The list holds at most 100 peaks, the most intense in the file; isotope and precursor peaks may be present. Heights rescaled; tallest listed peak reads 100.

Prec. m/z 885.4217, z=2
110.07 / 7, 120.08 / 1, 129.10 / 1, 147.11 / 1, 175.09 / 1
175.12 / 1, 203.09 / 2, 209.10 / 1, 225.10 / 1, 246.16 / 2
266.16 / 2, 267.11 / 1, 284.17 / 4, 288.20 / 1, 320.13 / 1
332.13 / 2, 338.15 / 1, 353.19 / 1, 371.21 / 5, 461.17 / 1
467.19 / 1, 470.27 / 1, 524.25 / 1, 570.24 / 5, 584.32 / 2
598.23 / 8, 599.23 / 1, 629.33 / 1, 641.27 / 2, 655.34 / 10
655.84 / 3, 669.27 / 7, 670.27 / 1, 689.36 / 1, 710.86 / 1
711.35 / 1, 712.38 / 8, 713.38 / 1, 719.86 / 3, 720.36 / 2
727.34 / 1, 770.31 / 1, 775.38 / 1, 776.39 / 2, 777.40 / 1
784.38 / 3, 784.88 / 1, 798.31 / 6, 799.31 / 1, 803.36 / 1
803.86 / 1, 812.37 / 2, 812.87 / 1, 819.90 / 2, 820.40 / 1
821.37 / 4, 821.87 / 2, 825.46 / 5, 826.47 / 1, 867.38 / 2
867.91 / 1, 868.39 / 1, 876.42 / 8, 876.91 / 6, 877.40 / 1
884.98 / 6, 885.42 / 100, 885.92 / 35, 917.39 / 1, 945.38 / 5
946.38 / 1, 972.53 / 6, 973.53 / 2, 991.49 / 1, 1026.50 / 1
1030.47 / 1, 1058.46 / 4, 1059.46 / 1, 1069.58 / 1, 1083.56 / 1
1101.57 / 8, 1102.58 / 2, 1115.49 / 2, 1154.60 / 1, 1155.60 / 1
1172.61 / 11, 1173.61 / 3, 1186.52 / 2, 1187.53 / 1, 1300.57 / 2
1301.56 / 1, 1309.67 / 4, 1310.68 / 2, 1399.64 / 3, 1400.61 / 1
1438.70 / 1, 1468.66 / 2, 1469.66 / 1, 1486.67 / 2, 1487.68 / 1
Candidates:
* MAEEHAEFLGANVSHK | 0.99
Modifications: none; Theoretical neutral mass: 1768.8203 Da; Error: +4.8 ppm; Explained intensity: 87%; Backbone bonds with an ion: 15 of 15; Protein's organism: Methanococcus maripaludis; Neutral mass: 1768.829 Da
Fragment assignments: 147.11 (y1); 284.17 (y2); 371.21 (y3); 470.27 (y4); 584.32 (y5); 712.38 (y7); 825.46 (y8); 972.53 (y9); 1101.57 (y10); 1172.61 (y11); 1309.67 (y12); 1438.70 (y13); 719.86 (y13(2+)); 784.38 (y14(2+)); 819.90 (y15(2+)); 203.09 (b2); 332.13 (b3); 461.17 (b4); 598.23 (b5); 669.27 (b6); 798.31 (b7); 945.38 (b8); 1058.46 (b9); 1115.49 (b10); 1186.52 (b11); 1300.57 (b12); 1399.64 (b13); 1486.67 (b14); 812.37 (b15(2+)); 129.10 (y1-H2O); 266.16 (y2-H2O); 353.19 (y3-H2O); 1083.56 (y10-H2O); 1154.60 (y11-H2O); 710.86 (y13-H2O(2+)); 775.38 (y14-H2O(2+)); 1468.66 (b14-H2O); 803.36 (b15-H2O(2+)); 175.09 (a2); 570.24 (a5); 641.27 (a6); 770.31 (a7); 917.39 (a8); 1030.47 (a9); 876.42 (precursor-H2O(2+)); 885.42 (precursor(2+)); 209.10 (internal-HA); 225.10 (internal-SH); 267.11 (internal-EH); 338.15 (internal-EHA); 467.19 (internal-AEEH); 110.07 (imm H); 120.08 (imm F); 599.23 (b5 isotope); 670.27 (b6 isotope); 711.35 (y13-H2O(2+) isotope); 713.38 (y7 isotope); 720.36 (y13(2+) isotope); 784.88 (y14(2+) isotope); 799.31 (b7 isotope); 803.86 (b15-H2O(2+) isotope); 812.87 (b15(2+) isotope); 820.40 (y15(2+) isotope); 826.47 (y8 isotope); 876.91 (precursor-H2O(2+) isotope); 885.92 (precursor(2+) isotope); 946.38 (b8 isotope); 973.53 (y9 isotope); 1102.58 (y10 isotope); 1155.60 (y11-H2O isotope); 1173.61 (y11 isotope); 1187.53 (b11 isotope); 1310.68 (y12 isotope); 1469.66 (b14-H2O isotope); 1487.68 (b14 isotope)

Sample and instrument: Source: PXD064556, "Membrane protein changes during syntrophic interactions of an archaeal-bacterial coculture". The study covers Nitratidesulfovibrio vulgaris str. Hildenborough and Methanococcus maripaludis S2. Conditions of this sample: material: whole cells; medium: CCMA medium, anaerobic, 37 °C; time: stationary phase. Digestion of the proteins employed trypsin. Instrument used: Orbitrap Exploris 480. Fragmentation used: HCD.